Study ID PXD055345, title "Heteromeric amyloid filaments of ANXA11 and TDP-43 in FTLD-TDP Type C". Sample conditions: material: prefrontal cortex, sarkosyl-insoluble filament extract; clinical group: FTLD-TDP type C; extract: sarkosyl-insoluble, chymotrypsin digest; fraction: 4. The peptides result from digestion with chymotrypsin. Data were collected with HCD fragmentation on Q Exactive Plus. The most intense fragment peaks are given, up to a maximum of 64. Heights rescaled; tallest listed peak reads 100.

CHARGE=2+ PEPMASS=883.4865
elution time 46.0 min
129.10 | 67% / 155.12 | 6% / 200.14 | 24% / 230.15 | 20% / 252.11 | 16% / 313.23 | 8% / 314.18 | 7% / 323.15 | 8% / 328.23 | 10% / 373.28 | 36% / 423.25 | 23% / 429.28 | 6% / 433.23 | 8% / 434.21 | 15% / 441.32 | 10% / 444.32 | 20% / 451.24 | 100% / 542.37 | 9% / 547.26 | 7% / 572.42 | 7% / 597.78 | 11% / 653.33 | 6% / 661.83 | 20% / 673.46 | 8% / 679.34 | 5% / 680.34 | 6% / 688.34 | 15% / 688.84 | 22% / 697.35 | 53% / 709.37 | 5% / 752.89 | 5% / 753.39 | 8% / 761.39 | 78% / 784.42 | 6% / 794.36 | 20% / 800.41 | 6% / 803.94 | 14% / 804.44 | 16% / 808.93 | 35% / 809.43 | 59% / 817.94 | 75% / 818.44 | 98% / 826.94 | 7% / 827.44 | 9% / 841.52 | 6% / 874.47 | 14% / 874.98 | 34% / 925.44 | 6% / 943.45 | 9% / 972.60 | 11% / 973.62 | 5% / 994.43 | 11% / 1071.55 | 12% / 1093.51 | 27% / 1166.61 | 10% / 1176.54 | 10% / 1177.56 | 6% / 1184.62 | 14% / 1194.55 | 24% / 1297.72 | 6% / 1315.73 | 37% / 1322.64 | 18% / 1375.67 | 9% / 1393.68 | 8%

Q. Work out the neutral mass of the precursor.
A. The expression (m/z − 1.00728) × 2 evaluates to 1764.958 Da.

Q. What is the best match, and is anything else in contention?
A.
1. KANHPMDAEVTKAKLL, 0.99

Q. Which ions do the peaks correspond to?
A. 373.28: y3; 444.32: y4; 572.42: y5; 673.46: y6; 972.60: y9; 1315.73: y12; 200.14: b2; 314.18: b3; 451.24: b4; 679.34: b6; 794.36: b7; 994.43: b9; 1093.51: b10; 547.26: b10^2+; 1194.55: b11; 597.78: b11^2+; 1322.64: b12; 661.83: b12^2+; 1393.68: b13; 697.35: b13^2+; 761.39: b14^2+; 817.94: b15^2+; 1297.72: y12-H2O; 433.23: b4-H2O; 434.21: b4-NH3; 1176.54: b11-H2O; 653.33: b12-NH3^2+; 1375.67: b13-H2O; 688.34: b13-H2O^2+; 688.84: b13-NH3^2+; 752.89: b14-NH3^2+; 808.93: b15-H2O^2+; 809.43: b15-NH3^2+; 423.25: a4; 874.47: p-H2O^2+; 874.98: p-NH3^2+; 230.15: internal TK; 252.11: internal NH; 313.23: internal AKL; 323.15: internal ANH; 328.23: internal KAK; 429.28: internal TKAK; 441.32: internal KAKL; 753.39: b14-NH3^2+ M+1; 818.44: b15^2+ M+1

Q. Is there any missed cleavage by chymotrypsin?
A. Missed cleavage count: 1; located after L15.